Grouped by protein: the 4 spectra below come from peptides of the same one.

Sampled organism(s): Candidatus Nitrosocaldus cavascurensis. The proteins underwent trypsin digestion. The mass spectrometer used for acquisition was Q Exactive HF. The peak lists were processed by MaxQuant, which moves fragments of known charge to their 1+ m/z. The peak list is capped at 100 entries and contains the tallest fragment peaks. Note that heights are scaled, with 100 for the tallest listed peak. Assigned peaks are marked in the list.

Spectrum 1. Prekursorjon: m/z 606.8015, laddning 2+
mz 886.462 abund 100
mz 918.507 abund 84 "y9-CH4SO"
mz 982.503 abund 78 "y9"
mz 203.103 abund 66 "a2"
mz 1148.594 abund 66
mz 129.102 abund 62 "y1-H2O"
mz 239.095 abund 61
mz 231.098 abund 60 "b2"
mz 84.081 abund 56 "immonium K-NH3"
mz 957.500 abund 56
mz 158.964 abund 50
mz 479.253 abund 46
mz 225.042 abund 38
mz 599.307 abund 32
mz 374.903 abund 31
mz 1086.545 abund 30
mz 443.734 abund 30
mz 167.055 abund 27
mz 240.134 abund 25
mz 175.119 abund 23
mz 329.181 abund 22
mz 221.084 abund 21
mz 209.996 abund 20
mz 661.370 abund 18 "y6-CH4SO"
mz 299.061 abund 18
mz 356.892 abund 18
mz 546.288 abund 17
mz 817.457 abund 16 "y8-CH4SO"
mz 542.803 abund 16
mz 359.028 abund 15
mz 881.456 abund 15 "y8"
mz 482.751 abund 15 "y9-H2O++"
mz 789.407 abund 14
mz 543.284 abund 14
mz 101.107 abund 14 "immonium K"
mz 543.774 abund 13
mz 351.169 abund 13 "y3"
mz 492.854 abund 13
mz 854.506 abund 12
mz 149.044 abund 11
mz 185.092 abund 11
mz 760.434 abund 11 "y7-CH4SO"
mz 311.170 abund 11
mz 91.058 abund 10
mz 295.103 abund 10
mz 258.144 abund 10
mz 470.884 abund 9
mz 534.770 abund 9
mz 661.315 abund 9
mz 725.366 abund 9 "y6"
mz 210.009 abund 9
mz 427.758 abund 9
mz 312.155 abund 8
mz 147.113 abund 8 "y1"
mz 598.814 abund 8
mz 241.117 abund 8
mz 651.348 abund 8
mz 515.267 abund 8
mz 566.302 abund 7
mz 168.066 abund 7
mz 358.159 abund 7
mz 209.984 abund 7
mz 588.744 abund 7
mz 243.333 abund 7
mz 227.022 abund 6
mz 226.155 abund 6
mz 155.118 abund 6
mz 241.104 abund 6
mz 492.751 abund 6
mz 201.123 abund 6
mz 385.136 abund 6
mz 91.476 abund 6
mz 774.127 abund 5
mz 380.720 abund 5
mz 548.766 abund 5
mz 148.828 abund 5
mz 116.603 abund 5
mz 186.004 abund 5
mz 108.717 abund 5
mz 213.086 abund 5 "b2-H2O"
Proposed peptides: {"TETGVM[+15.9949]KVGM[+15.9949]K": 0.98}

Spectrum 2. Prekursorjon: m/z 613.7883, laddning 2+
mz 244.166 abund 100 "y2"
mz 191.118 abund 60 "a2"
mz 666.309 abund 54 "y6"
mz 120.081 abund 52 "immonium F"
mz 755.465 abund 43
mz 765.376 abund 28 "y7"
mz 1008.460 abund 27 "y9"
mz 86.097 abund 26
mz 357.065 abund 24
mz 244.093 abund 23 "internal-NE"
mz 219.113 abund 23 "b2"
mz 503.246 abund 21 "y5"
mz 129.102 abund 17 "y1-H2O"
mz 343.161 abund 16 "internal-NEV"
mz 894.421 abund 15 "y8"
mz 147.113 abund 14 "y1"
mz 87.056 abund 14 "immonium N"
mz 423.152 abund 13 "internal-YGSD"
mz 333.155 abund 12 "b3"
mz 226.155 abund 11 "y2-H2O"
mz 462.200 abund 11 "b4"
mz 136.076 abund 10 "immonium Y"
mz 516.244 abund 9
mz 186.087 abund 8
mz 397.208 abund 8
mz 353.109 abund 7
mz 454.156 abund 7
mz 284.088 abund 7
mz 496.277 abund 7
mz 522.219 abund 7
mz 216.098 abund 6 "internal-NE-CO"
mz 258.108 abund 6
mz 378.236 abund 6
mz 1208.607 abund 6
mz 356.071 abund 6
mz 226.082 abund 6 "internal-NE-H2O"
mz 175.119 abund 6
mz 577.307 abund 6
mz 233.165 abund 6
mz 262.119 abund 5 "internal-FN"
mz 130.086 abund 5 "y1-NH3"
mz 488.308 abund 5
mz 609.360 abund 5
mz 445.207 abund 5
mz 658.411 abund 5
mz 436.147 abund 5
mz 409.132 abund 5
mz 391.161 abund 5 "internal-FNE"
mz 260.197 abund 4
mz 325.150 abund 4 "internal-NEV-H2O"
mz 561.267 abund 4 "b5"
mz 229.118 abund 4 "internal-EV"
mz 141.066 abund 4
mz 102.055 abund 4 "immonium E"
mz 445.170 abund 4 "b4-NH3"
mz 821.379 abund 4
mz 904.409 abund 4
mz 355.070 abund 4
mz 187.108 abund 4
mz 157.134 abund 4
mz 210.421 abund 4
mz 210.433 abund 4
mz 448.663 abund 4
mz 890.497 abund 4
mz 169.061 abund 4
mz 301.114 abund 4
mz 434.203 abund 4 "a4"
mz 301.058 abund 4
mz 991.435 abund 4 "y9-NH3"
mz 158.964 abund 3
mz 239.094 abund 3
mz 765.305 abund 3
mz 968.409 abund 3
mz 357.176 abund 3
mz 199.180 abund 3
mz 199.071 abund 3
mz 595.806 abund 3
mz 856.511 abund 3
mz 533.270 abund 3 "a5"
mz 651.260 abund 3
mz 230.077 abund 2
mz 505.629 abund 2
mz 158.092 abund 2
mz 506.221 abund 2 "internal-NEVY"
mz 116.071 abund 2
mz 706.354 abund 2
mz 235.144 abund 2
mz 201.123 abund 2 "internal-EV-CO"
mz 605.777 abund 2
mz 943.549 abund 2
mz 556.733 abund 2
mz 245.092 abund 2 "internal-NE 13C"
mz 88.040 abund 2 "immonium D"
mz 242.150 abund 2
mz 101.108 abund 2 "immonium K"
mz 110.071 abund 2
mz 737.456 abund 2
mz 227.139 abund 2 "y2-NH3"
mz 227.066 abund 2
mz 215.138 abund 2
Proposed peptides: {"AFNEVYGSDPK": 0.99}

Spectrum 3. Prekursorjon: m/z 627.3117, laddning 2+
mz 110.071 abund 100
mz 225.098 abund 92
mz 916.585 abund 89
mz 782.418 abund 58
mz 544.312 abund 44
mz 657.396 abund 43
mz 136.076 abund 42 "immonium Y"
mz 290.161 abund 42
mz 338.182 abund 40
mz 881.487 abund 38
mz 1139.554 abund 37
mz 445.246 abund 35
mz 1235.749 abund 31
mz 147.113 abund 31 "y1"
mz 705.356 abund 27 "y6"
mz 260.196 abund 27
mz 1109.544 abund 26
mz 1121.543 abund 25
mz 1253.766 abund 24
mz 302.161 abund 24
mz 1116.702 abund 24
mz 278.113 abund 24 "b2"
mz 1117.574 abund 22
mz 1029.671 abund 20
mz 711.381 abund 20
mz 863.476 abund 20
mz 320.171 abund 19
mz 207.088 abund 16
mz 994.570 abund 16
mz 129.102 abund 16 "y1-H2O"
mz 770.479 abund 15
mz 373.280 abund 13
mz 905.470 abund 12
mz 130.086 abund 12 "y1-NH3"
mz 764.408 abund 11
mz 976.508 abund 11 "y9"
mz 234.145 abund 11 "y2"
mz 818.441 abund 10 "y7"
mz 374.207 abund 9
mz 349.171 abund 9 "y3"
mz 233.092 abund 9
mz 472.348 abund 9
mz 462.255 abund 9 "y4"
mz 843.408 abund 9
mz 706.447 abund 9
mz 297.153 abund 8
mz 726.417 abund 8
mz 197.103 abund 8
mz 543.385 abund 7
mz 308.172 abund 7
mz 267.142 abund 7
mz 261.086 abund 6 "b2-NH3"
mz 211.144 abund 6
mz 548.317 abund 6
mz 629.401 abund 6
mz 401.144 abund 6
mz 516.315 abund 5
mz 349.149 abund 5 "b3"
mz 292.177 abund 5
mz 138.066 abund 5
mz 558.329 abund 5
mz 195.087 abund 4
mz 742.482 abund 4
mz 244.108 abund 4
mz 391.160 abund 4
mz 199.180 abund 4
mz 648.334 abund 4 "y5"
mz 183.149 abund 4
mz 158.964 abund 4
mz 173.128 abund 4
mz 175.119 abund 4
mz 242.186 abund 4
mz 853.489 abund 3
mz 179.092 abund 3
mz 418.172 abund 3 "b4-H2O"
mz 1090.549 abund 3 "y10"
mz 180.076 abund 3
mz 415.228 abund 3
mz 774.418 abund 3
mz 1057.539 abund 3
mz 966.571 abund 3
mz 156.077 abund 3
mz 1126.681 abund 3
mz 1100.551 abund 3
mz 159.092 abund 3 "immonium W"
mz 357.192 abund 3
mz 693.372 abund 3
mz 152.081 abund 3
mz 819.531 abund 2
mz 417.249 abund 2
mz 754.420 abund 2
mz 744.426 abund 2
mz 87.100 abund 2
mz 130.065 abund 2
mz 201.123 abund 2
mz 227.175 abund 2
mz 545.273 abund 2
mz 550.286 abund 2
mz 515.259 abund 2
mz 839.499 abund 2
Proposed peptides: {"YNASIGWIDSK": 0.99}

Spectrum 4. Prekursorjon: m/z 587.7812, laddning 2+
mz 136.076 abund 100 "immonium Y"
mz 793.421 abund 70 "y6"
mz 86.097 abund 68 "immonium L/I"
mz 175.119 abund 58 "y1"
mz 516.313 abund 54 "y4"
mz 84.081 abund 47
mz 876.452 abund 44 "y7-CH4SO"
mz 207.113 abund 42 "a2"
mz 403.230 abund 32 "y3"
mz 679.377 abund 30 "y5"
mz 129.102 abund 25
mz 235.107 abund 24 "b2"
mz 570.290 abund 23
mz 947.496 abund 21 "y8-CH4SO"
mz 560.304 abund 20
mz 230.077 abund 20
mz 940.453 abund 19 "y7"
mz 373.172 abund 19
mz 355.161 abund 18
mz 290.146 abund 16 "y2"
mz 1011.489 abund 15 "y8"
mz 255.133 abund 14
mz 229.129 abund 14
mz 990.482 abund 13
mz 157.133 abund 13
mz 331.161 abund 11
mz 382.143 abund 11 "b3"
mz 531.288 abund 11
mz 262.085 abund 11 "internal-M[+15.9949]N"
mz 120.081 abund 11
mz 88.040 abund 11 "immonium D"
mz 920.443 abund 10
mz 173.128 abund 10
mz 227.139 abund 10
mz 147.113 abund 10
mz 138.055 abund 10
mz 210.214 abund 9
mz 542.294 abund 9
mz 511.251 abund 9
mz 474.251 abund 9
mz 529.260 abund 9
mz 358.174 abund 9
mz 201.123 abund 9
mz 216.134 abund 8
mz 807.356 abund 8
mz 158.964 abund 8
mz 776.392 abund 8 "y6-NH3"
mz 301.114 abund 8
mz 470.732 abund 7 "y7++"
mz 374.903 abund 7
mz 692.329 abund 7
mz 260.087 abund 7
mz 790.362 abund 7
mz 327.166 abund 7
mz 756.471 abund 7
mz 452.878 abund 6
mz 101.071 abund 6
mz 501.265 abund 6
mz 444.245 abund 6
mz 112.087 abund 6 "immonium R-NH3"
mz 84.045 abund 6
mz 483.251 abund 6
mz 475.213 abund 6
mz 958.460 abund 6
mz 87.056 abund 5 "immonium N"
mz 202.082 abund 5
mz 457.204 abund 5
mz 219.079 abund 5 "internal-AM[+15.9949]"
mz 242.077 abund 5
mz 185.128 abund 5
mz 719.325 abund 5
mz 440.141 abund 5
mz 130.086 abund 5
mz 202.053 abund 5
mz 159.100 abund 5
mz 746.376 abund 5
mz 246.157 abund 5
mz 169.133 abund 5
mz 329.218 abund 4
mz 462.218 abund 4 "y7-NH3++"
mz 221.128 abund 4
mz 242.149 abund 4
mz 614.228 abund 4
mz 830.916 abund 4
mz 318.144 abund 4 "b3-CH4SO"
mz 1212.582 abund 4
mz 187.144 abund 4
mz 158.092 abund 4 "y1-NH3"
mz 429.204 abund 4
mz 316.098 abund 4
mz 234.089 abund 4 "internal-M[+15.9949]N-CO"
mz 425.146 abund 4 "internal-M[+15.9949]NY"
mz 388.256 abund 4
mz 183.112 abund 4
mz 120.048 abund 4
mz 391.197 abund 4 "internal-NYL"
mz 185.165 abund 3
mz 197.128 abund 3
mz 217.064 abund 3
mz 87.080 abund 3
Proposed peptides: {"YAM[+15.9949]NYLIDR": 0.99}

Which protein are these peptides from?
Peptide/opine/nickel ABC uptake transporter, substrate-binding protein (NCAV_0776, A0A2K5AQR5).

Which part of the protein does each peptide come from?
YAMNYLIDR (123-131), AFNEVYGSDPK (245-255), TETGVMKVGMK (379-389), YNASIGWIDSK (639-649).

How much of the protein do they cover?
Together they cover 42 out of 954 residues (4%).